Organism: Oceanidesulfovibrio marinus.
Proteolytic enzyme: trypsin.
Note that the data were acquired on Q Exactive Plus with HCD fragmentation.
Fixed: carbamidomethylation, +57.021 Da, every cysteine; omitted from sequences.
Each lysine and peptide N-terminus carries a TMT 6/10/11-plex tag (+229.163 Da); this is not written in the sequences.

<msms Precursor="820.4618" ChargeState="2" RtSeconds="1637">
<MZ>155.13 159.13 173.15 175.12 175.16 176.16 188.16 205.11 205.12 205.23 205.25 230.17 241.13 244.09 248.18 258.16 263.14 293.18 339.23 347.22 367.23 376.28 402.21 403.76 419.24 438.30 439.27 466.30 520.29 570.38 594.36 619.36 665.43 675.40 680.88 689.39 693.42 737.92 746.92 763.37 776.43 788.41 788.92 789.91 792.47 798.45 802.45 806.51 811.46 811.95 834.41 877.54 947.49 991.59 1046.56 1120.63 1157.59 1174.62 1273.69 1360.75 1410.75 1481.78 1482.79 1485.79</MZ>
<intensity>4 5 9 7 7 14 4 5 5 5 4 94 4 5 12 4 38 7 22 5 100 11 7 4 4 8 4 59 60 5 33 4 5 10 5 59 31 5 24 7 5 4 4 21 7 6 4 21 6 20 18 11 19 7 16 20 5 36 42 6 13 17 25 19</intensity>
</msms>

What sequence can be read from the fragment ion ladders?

Precursor neutral mass is 1638.909 Da (m/z 820.4618, charge state 2+).

y ions read from the C-terminal end; the starting point is water plus a proton (19.018):
y2 263.14: +244.12 = a gap that could be F + P, or L/I + M
y3 419.24: +156.10 = R
y4 520.29: +101.05 = T
y6 763.37: +243.08 = a gap that could be D + Q, or E + N
y7 834.41: +71.04 = A
y8 947.49: +113.08 = L/I
y9 1046.56: +99.07 = V
y10 1174.62: +128.06 = Q
y11 1273.69: +99.07 = V
The last y ion falls 366.23 short of MH+, which corresponds to H with the terminal +229.16

The b series is read from the N-terminus and starts from a proton (1.007):
b1 367.23: +366.22 = H with the terminal +229.16
b2 466.30: +99.07 = V
b3 594.36: +128.06 = Q
b4 693.42: +99.06 = V
b5 806.51: +113.09 = L/I
b6 877.54: +71.03 = A
b7 991.59: +114.05 = N
b8 1120.63: +129.04 = E

Putting the steps together: HVQVLANETR[244.12 Da]. This is not a full sequence. L stands for leucine or isoleucine, which have the same mass.

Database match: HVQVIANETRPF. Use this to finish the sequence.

244.12: PF, 244.121 by calculation
The peptide's calculated mass is 1638.904 Da.

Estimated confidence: 99%
Annotated peaks: 367.23 (b1); 230.17 (cleaved tag); 520.29 (y4); 689.39 (b10 2+); 466.30 (b2); 1273.69 (y11); 263.14 (y2); 1174.62 (y10); 594.36 (b3); 693.42 (b4); 339.23 (a1); 806.51 (b5); 811.95 (precursor-NH3 2+); 1120.63 (b8); 947.49 (y8); 834.41 (y7); 1046.56 (y9); 877.54 (b6); 438.30 (a2); 763.37 (y6); 991.59 (b7); 402.21 (y3-NH3); 811.46 (precursor-H2O 2+); 1360.75 (b10-NH3); 1157.59 (y10-NH3); 737.92 (b11 2+); 665.43 (a4); 680.88 (b10-NH3 2+); 244.09 (NE internal); 258.16 (TR internal); 439.27 (b6 2+); 419.24 (y3)